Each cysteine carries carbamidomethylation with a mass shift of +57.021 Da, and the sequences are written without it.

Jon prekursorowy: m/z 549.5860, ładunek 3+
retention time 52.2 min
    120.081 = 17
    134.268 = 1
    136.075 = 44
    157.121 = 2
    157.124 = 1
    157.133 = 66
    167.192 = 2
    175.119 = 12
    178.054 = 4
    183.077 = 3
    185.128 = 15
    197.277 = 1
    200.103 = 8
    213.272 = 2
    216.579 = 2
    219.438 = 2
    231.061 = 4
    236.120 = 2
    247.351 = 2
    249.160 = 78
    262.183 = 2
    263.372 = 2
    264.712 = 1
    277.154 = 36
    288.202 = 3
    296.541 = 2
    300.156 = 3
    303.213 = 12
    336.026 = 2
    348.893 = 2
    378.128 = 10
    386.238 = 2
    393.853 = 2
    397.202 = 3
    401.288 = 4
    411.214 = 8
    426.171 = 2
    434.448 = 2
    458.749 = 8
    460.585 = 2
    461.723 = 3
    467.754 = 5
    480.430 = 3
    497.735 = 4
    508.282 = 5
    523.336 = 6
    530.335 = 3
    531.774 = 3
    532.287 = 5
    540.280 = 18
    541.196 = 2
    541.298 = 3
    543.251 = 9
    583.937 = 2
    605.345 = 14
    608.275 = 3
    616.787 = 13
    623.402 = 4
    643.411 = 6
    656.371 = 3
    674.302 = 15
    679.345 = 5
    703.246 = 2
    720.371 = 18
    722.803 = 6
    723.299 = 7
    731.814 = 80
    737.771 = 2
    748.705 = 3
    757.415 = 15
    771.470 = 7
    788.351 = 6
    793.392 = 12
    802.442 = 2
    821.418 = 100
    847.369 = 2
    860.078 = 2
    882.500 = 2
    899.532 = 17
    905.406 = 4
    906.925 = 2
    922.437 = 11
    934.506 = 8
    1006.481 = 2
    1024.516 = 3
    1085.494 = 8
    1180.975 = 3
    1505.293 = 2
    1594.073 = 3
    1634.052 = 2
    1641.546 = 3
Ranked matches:
  AIDDFYENFNDKR - 0.99
Calculated monoisotopic mass: 1645.7372 Da
Backbone bonds with an ion: 11 of 12
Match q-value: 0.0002
Species: Schizosaccharomyces pombe
What each peak is: 120.081 imm. F; 136.075 imm. Y; 157.133 a2; 175.119 y1; 185.128 b2; 231.061 internal-DD; 300.156 b3; 303.213 y2; 378.128 internal-DDF; 397.202 y6++; 461.723 y7++; 532.287 y4; 543.251 y8++; 608.275 y9-NH3++; 616.787 y9++; 674.302 y10++; 679.345 y5; 722.803 y11-H2O++; 723.299 y11-NH3++; 731.814 y11++; 788.351 y12++; 793.392 y6; 905.406 y7-NH3; 922.437 y7; 1085.494 y8

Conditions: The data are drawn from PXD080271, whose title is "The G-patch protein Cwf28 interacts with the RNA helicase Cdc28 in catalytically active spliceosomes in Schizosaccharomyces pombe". Sample source (organism): Schizosaccharomyces pombe. Conditions of this sample: strain: h- cwf28-TAP::KanMX4; genotype: Cwf28 C-terminally TAP-tagged; material: tandem affinity purification eluate from cells; treatment: bait: Cwf28-TAP; medium: YE + 5S, 32 °C; extract: tandem affinity purification, tryptic digest. Proteins were cut into peptides with trypsin. MS instrument: LTQ Orbitrap Elite | fragmentation: HCD.